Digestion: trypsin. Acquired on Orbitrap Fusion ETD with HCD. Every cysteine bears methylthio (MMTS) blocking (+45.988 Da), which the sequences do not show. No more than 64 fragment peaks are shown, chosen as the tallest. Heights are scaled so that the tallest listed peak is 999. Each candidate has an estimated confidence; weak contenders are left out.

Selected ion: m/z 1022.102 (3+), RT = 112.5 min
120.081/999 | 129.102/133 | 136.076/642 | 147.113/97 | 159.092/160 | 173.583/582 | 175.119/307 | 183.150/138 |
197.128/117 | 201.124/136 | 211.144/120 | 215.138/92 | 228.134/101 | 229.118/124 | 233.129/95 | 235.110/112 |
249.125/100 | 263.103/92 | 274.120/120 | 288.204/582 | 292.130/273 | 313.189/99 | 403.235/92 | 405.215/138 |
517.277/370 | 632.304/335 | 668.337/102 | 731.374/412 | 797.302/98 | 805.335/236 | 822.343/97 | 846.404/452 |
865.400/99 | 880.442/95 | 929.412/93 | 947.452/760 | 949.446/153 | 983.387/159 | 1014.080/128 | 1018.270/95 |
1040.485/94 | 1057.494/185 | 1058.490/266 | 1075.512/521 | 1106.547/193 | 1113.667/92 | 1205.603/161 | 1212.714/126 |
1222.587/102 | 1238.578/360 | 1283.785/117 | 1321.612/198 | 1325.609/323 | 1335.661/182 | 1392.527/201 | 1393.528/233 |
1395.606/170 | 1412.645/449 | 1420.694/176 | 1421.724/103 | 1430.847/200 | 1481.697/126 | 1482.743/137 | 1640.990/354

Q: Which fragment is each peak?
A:
175.119	y1
288.204	y2
403.235	y3
517.277	y4
632.304	y5
731.374	y6
846.404	y7
947.452	y8
1075.512	y9
1238.578	y10
1325.609	y11
1412.645	y12
292.130	b3
1392.527	b13
1057.494	y9-H2O
1058.490	y9-NH3
1395.606	y12-NH3
274.120	b3-H2O
201.124	int. LS
235.110	int. SF
263.103	int. DF
120.081	imm F
136.076	imm Y
1393.528	b13 isotope

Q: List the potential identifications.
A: FGSFCPTTCGIADFLSSYQTDVDNDLR
Est. probability: 99%

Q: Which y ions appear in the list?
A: y1, y2, y3, y4, y5, y6, y7, y8, y9, y10, y11 and y12.

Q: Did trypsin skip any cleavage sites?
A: The peptide contains none.